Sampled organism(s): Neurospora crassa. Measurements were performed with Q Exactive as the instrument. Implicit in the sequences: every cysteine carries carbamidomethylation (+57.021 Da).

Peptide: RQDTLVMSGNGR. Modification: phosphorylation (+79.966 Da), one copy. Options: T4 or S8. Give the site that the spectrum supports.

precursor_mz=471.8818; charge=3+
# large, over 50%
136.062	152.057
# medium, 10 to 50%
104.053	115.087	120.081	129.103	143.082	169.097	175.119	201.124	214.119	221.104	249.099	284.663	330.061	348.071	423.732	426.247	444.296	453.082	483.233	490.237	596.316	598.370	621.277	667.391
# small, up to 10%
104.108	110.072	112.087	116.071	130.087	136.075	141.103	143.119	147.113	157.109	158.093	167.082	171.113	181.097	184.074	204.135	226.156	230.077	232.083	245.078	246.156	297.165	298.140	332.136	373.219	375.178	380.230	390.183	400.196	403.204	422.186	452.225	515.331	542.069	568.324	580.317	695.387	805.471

A fit to y5 at 490.237 and y6 at 621.277 is obtained with T4 and not with S8. The modification is on T4: RQDT[Phospho]LVMSGNGR.

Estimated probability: 99%
Peak annotations:
ion	m/z
b5-H3PO4	596.316
y5	490.237
y1	175.119
y6	621.277
b4-H3PO4	483.233
Imm-M	104.053
y1-NH3	158.093
Imm-R-NH3	112.087
y4	403.204
b6-H3PO4	695.387
b3	400.196
y1-H2O	157.109